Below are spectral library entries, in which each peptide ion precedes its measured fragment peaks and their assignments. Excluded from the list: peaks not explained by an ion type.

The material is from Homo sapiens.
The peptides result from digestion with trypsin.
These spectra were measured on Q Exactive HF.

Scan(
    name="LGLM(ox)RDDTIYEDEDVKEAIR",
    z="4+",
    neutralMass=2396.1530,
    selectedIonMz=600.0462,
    mzs=[136.076, 143.118, 171.113, 175.119, 227.064, 240.135, 245.076, 258.144, 265.118, 293.113, 308.691, 329.181, 358.226, 359.240, 408.140, 409.199, 415.741, 442.265, 450.715, 471.255, 480.261, 488.281, 537.773, 593.290, 602.296, 616.377, 683.826, 715.443, 762.027, 762.357, 817.376, 854.432, 918.432, 959.508, 1031.514, 1074.538],
    intensities=[1000, 225, 261, 363, 64, 77, 89, 270, 299, 192, 100, 59, 270, 229, 115, 64, 70, 74, 98, 114, 214, 571, 291, 217, 218, 556, 857, 303, 117, 217, 95, 215, 561, 109, 72, 375],
    ann=["imm Y", "a2", "b2", "y1", "internal-ED-H2O", "internal-KE-H2O", "internal-ED", "internal-KE", "internal-YE-CO", "internal-YE", "y5^2", "internal-KEA", "y6^2", "y3", "internal-YED", "b7^2", "y7^2", "internal-KEAI", "b8-H2O^2", "y4-NH3", "y8^2", "y4", "y9^2", "y10-H2O^2", "y10^2", "y5", "y11^2", "y6", "y19^3", "y19^3 isotope", "b7", "b8-CH4SO", "b8", "y8", "b9", "y9"]
)
Confidence: 99%